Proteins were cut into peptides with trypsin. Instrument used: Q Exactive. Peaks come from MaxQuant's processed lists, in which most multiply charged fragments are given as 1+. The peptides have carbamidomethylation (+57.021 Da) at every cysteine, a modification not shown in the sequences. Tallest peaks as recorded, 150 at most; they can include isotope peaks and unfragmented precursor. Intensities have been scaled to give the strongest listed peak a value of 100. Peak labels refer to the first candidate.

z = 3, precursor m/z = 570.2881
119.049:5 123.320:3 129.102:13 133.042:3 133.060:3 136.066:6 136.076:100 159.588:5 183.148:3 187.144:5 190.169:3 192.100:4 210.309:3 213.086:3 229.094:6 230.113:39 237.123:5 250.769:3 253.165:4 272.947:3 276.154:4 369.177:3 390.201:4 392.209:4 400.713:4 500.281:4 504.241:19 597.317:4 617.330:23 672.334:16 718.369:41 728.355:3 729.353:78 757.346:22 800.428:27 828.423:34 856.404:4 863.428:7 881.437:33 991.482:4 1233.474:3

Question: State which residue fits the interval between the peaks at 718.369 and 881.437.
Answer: Measured gap 163.068 versus residue mass 163.063: a match to tyrosine (Y).

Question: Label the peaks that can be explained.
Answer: y2 276.15, y3 390.20, y4 504.24, y5 617.33, y6 718.37, y7 881.44, b4 500.28, b6 672.33, b7 729.35, b8 828.42, b9 991.48, y1-H2O 129.10, y7-H2O 863.43, b2-NH3 253.17, a8 800.43, int NN 229.09, imm Y 136.08

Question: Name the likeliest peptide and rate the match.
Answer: LRTEGDGVYTLNNEK - almost certain

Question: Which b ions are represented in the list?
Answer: b4, b6, b7, b8 and b9.

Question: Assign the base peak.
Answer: The peak at m/z 136.076 is imm Y: the immonium ion of tyrosine.

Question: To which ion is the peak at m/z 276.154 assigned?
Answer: The signal at m/z 276.154 is annotated y2: the last 2 residues (EK), charge 1+.

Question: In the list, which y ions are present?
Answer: y2, y3, y4, y5, y6 and y7.